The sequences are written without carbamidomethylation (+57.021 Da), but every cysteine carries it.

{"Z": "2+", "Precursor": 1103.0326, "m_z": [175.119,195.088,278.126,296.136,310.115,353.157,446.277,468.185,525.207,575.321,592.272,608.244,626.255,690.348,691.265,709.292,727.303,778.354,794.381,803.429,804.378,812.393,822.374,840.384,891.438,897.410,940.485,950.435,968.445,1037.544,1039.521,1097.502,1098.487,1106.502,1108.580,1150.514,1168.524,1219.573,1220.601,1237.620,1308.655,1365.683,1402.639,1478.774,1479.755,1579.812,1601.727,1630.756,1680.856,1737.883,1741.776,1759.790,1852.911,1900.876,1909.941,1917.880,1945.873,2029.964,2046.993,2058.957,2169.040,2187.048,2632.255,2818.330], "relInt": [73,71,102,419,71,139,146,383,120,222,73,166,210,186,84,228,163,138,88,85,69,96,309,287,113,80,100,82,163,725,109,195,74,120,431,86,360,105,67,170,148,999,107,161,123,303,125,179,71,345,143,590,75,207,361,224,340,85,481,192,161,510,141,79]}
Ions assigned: 446.277: y3 +WIK, 575.321: y4 +E, 690.348: y5 +D, 803.429: y6 +L, 940.485: y7 +H, 1037.544: y8 +P, 1108.580: y9 +A, 1237.620: y10 +E, 1308.655: y11 +A, 1365.683: y12 +G, 1478.774: y13 +I, 1579.812: y14 +T, 1680.856: y15 +T, 1737.883: y16 +G, 1852.911: y17 +D, 1909.941: y18 +G, 2046.993: y19 +H, 296.136: b3 +TGH, 353.157: b4 +G, 468.185: b5 +D, 525.207: b6 +G, 626.255: b7 +T, 727.303: b8 +T, 840.384: b9 +I, 897.410: b10 +G, 968.445: b11 +A, 1168.524: b13 +EA, 1402.639: b15 +PH, 1630.756: b17 +LD, 1759.790: b18 +E, 1945.873: b19 +W, 2058.957: b20 +I, 1220.601: y10-NH3, 2029.964: y19-NH3, 278.126: b3-H2O, 608.244: b7-H2O, 709.292: b8-H2O, 822.374: b9-H2O, 950.435: b11-H2O, 1150.514: b13-H2O, 1741.776: b18-H2O, 812.393: a9, 1917.880: a19, 195.088: int GH, 310.115: int HGD, 592.272: int PHLDE, 778.354: int PHLDEW
Best match: TGHGDGTTIGAEAPHLDEWIK
Estimated confidence: 0.99
Modified residues: none; Chemical formula: C96H145N27O33; Bond coverage: 19 of 20; Protein match: Polyketide biosynthesis zinc-dependent hydrolase BaeB (baeB, A0ABY3Z6X9); Protein positions: 189-209; Measured neutral mass: 2204.051 Da; Order taken from the database: T1-G2

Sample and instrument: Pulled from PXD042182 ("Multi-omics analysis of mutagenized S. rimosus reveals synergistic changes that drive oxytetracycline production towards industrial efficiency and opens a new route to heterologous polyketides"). Source organism: Streptomyces rimosus subsp. rimosus. Sample details: material: cells. The peptides come from proteins digested with trypsin. Instrument used: Q Exactive HF. Note that fragments of known charge are reported as if singly charged.